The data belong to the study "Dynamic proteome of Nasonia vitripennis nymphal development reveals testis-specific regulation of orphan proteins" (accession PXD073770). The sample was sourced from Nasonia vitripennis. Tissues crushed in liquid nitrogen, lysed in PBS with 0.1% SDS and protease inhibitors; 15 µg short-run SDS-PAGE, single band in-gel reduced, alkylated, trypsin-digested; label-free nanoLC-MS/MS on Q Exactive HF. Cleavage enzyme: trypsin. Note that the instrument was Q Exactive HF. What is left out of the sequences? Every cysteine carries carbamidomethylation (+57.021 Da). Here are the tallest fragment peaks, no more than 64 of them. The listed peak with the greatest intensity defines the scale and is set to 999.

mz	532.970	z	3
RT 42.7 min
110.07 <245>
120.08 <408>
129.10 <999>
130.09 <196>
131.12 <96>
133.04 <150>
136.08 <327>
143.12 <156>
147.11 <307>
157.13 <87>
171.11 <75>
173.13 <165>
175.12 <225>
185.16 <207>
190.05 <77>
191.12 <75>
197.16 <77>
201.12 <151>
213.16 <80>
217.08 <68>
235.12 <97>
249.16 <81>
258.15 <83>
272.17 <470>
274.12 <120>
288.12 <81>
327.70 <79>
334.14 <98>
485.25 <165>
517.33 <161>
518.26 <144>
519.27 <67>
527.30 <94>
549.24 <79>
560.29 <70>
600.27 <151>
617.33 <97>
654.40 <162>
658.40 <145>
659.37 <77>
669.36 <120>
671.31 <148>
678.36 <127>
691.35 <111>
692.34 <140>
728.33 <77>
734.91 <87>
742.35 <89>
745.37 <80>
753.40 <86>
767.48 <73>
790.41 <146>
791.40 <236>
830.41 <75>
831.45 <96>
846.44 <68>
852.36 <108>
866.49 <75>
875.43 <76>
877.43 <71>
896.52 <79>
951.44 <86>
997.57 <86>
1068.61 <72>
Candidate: KLASEATELHSLGLK
P(correct): 99%
Backbone bonds with an ion: 10 of 14; Stretches of unproven order: A3-E5, S11-G13
Peak labels:
mz,ion
110.07,Imm-H
129.10,y1-H2O
130.09,y1-NH3
147.11,y1
258.15,int SLG
327.70,y6++
517.33,y5
527.30,p-NH3+++
654.40,y6
669.36,b13++
678.36,y13++
734.91,y14++
767.48,y7
896.52,y8
997.57,y9
1068.61,y10